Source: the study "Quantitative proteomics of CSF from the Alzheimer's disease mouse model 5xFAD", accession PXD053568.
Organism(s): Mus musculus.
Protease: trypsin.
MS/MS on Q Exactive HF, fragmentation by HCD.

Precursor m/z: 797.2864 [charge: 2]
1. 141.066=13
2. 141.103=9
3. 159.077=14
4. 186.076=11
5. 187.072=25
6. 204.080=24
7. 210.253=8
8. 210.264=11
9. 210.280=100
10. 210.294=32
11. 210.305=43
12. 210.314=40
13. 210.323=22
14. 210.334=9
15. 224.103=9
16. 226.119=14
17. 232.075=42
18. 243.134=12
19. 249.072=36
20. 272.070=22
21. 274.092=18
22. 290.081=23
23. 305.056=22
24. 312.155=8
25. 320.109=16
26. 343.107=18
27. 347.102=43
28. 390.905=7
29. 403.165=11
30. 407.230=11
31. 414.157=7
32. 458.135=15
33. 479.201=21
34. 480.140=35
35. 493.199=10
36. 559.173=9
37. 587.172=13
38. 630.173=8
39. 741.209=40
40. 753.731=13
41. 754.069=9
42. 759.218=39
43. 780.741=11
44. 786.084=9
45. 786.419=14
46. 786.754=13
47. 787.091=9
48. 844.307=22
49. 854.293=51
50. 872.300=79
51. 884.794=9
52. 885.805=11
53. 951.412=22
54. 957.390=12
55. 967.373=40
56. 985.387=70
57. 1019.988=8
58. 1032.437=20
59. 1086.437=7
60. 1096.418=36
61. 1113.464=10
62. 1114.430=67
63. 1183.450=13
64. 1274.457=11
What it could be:
1. EC[Carbamidomethyl]C[Carbamidomethyl]HGDLLEC[Carbamidomethyl]ADD: almost certain, 99%
Mods: carbamidomethylation on C2, carbamidomethylation on C3 and carbamidomethylation on C10
Calculated monoisotopic mass: 1592.5541 Da
Precursor error: +2.6 ppm
Backbone bonds with an ion: 8 of 12
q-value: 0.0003
Termini: one end was not made by the enzyme
Residues the ladder does not order: E1-C2, C3-H4, G5-D6
Fragment assignments: [(249.072, "y2"), (320.109, "y3"), (480.140, "y4"), (290.081, "b2"), (587.172, "b4"), (759.218, "b6"), (872.300, "b7"), (985.387, "b8"), (493.199, "b8 2+"), (1114.430, "b9"), (1274.457, "b10"), (272.070, "b2-H2O"), (741.209, "b6-H2O"), (854.293, "b7-H2O"), (967.373, "b8-H2O"), (1096.418, "b9-H2O"), (559.173, "a4"), (844.307, "a7"), (957.390, "a8"), (1086.437, "a9"), (159.077, "int AD-CO"), (187.072, "int AD"), (204.080, "int C[Carbamidomethyl]A-CO"), (232.075, "int C[Carbamidomethyl]A"), (243.134, "int LE"), (347.102, "int C[Carbamidomethyl]AD"), (403.165, "int LEC[Carbamidomethyl]")]